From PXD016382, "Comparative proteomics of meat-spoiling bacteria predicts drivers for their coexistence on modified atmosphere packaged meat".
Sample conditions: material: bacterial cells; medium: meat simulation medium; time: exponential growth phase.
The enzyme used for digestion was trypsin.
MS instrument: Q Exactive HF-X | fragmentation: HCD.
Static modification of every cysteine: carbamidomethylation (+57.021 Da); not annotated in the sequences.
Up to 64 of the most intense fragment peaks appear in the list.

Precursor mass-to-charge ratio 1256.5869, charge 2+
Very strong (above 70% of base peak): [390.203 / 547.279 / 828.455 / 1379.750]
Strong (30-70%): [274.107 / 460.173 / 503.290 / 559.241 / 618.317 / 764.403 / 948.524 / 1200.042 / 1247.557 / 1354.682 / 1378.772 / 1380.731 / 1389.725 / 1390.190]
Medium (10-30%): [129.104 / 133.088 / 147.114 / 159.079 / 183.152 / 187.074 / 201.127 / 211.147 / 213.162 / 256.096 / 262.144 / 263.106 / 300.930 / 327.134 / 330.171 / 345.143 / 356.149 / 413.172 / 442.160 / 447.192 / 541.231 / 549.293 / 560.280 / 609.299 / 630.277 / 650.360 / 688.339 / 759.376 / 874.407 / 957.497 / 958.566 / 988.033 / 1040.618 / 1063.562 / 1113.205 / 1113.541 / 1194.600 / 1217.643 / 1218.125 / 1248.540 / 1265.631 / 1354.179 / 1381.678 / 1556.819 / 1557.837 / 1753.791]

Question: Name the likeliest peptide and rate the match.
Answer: LPYGEQADEEDAMDAINFIGADK
Estimated probability: 99%

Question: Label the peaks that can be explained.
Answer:
129.104  y1-H2O
147.114  y1
183.152  a2
211.147  b2
262.144  y2
390.203  y4
447.192  internal PYGE
503.290  y5
560.280  b5
650.360  y6
688.339  b6
759.376  b7
764.403  y7
874.407  b8
948.524  y9
1063.562  y10
1194.600  y11
1200.042  y22++
1265.631  y12
1753.791  y16

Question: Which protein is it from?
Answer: NH(3)-dependent NAD(+) synthetase (nadE, A0AAW9K926, Carnobacterium maltaromaticum), residues 84 to 106.

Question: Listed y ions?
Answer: y1, y2, y4, y5, y6, y7, y9, y10, y11, y12, y16 and y22.

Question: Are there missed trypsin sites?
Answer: None present.

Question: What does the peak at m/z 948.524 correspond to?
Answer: The peak at m/z 948.524 is y9: the last 9 residues (AINFIGADK), charge 1+.